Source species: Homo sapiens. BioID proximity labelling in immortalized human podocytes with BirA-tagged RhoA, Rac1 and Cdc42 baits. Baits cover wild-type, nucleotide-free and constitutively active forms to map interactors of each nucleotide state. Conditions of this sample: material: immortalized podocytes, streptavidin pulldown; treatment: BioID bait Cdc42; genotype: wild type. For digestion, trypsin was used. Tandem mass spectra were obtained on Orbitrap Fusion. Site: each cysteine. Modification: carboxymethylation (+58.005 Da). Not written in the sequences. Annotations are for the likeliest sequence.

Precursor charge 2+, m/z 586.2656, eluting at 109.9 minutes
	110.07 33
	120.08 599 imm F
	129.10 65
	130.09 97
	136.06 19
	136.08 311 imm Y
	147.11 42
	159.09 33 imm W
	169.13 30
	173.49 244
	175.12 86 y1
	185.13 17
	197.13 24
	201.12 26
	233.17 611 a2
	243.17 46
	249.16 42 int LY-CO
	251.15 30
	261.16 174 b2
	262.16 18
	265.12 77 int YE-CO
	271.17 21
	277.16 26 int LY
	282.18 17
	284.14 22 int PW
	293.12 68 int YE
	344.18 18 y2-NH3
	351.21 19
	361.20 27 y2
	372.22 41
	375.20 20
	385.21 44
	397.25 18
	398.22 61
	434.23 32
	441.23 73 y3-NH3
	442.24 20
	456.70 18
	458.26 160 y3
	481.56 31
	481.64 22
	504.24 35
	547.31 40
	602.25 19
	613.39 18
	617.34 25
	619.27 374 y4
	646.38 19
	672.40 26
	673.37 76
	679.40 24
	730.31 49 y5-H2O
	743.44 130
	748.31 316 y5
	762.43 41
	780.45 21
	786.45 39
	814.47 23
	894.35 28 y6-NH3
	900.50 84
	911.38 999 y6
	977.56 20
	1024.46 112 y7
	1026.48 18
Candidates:
#1 FLYECPWR (0.99)
Molecular formula: C56H74N12O14S | Theoretical neutral mass: 1170.5168 Da | Intensity explained: 71% | From protein: Pyruvate carboxylase, mitochondrial (PC, P11498) | Residues: 618-625 | Taxon: Homo sapiens | Observed mass: 1170.517 Da | Order taken from the database: none
Probable co-eluting peptide: IHFPLATYAPVISAEK [z=3] - y1 147.11, b2 251.15, b3 398.22, y4 434.23, y5 547.31, y6 646.38, b6 679.40, y7 743.44, y8 814.47